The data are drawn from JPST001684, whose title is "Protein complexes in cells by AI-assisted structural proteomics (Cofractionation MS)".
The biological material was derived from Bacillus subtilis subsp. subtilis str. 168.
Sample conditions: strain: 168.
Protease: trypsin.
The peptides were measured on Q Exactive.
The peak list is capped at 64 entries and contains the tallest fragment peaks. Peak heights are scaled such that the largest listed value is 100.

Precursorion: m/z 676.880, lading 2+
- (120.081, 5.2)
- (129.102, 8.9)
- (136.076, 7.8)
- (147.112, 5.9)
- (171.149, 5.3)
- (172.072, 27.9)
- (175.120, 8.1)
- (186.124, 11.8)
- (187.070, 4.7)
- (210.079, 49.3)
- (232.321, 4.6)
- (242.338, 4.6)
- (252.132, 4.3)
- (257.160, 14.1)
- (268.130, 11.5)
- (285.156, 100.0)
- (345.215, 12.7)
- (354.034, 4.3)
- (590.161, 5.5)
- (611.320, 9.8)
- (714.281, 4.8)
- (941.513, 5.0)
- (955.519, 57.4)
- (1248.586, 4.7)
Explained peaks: 147.11 (y1 +K); 345.22 (y3 +PT); 955.52 (y9); 172.07 (b2 +NG); 285.16 (b3 +L); 129.10 (y1-H2O); 268.13 (b3-NH3); 257.16 (a3); 611.32 (PNNLTA internal)
Sequence: NGLLPNNLTAPTK
ID confidence: 90%
Modified residues: none
Backbone bonds with an ion: 5 of 12
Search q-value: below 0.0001
Stretches of unproven order: N1-G2, P5-A10, P11-T12